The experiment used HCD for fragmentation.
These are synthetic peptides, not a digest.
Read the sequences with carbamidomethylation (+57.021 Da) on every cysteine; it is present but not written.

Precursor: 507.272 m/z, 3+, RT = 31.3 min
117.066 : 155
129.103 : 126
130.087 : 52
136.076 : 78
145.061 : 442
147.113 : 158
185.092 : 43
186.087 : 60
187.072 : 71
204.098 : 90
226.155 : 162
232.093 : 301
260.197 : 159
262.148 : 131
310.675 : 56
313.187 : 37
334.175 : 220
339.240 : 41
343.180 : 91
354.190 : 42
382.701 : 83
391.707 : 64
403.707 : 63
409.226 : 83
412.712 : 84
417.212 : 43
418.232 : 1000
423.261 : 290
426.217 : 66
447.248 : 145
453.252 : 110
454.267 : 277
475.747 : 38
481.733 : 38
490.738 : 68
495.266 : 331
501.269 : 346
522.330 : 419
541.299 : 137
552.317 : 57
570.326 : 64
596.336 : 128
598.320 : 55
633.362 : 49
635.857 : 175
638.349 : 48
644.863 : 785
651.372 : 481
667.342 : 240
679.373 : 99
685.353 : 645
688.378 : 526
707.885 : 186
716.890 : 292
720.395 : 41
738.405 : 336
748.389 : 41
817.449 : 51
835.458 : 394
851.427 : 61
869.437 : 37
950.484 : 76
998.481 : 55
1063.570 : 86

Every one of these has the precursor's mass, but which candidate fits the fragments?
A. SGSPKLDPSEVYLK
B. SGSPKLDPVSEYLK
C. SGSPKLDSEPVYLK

A, peptide SGSPKLDPSEVYLK. The number of matched b and y ions is 23 for A, 19 for B and 19 for C.

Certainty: high
Peak identities:
147.113	y_1
260.197	y_2
423.261	y_3
522.330	y_4
651.372	y_5
738.405	y_6
835.458	y_7
418.232	y_7²⁺
950.484	y_8
475.747	y_8²⁺
1063.570	y_9
596.336	y_10²⁺
644.863	y_11²⁺
688.378	y_12²⁺
716.890	y_13²⁺
145.061	b_2
232.093	b_3
570.326	b_6
685.353	b_7
343.180	b_7²⁺
391.707	b_8²⁺
869.437	b_9
998.481	b_10
129.103	y_1-H2O
130.087	y_1-NH3
633.362	y_5-H2O
720.395	y_6-H2O
817.449	y_7-H2O
409.226	y_7-H2O²⁺
635.857	y_11-H2O²⁺
679.373	y_12-H2O²⁺
707.885	y_13-H2O²⁺
552.317	b_6-H2O
667.342	b_7-H2O
334.175	b_7-H2O²⁺
382.701	b_8-H2O²⁺
851.427	b_9-H2O
426.217	b_9-H2O²⁺
490.738	b_10-H2O²⁺
117.066	a_2
204.098	a_3
501.269	parent-H2O³⁺
185.092	internal SP
226.155	internal PK
313.187	internal SPK
339.240	internal PKL
454.267	internal PKLD
638.349	internal PKLDPS
136.076	Imm-Y